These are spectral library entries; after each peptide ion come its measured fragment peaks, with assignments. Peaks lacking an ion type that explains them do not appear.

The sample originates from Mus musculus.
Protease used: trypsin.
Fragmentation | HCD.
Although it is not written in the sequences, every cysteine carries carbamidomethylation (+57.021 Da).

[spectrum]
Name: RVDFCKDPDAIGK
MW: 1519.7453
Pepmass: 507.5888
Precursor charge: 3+
Mass|int (%)|Annotation
120.081|23|b(2)-NH3 2+
129.102|100|y(1)-H2O
130.086|19|y(1)-NH3
133.043|10|C(cam) immonium
147.112|32|y(1)
186.123|14|y(2)-H2O
204.134|37|y(2)
284.123|14|int(PDA)
300.670|15|y(6) 2+
317.219|9|y(3)
371.202|38|b(3)
388.256|18|y(4)
399.152|10|int(DPDA)
452.210|15|b(7)-H2O 2+
461.215|62|b(7) 2+
518.272|25|b(4)
567.256|11|b(9) 2+
600.333|68|y(6)
602.770|19|b(10) 2+
650.303|17|b(11)-H2O 2+
678.298|32|b(5)
715.362|20|y(7)
806.389|13|b(6)
843.456|7|y(8)
921.419|14|b(7)
Assignment confidence: almost certain

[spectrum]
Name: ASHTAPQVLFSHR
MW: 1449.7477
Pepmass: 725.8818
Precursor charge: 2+
Mass|int (%)|Annotation
110.072|23|H immonium
120.081|4|F immonium
175.119|15|y(1)
221.104|3|int(HT-H2O)
225.099|3|int(SH)
239.115|10|int(HT)
278.125|11|b(3)-H2O
296.135|20|b(3)
310.150|3|int(HTA)
379.171|12|b(4)-H2O
397.182|19|b(4)
399.208|6|y(3)
440.224|5|a(5)
450.209|28|b(5)-H2O
468.221|15|b(5)
546.277|5|y(4)
637.844|18|y(11)-H2O 2+
646.845|14|y(11) 2+
693.333|4|b(7)
716.873|21|parent-H2O 2+
758.424|3|y(6)
886.493|3|y(7)
887.480|3|b(9)-H2O
966.503|3|y(8)-NH3
983.540|100|y(8)
1054.581|32|y(9)
1155.627|28|y(10)
Assignment confidence: almost certain

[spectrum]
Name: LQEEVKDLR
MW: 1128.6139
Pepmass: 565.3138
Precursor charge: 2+
Mass|int (%)|Annotation
84.045|21|E-H2O immonium
84.081|39|K-NH3 immonium
86.097|100|L/I immonium
88.040|10|D immonium
101.071|19|Q immonium
102.055|16|E immonium
175.119|49|y(1)
225.123|14|b(2)-NH3
242.150|28|b(2)
288.203|68|y(2)
508.773|32|y(8) 2+
842.416|14|b(7)
888.476|34|y(7)
Assignment confidence: almost certain

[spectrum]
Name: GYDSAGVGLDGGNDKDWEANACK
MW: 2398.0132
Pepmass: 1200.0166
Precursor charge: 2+
Mass|int (%)|Annotation
307.142|53|y(2)
315.166|8|int(SAGV)
331.125|8|int(DSAG)
336.117|14|b(3)
378.179|31|y(3)
423.149|10|b(4)
476.178|9|b(5)-H2O
492.220|35|y(4)
494.190|9|b(5)
533.199|9|b(6)-H2O
551.210|21|b(6)
563.259|51|y(5)
622.280|22|a(7)
632.268|21|b(7)-H2O
650.278|24|b(7)
692.302|26|y(6)
707.295|10|b(8)
875.375|41|y(16) 2+
878.380|47|y(7)
924.917|17|y(17) 2+
935.415|16|b(10)
953.421|66|y(18) 2+
988.935|21|y(19) 2+
993.403|31|y(8)
1032.460|44|y(20) 2+
1089.974|17|y(21) 2+
1121.497|26|y(9)
1191.017|37|parent-H2O 2+
1191.501|51|parent-NH3 2+
1350.552|9|y(11)
1407.599|15|y(12)
1447.578|12|y(13)-NH3
1464.613|94|y(13)
1521.649|25|b(16)
1562.602|11|y(14)-NH3
1579.645|53|y(14)
1692.716|22|y(15)
1707.692|9|b(17)
1731.721|10|y(16)-H2O
1732.716|19|y(16)-NH3
1749.750|100|y(16)
1836.783|19|b(18)
1905.839|30|y(18)
1907.780|9|b(19)
2092.848|8|b(21)
Assignment confidence: almost certain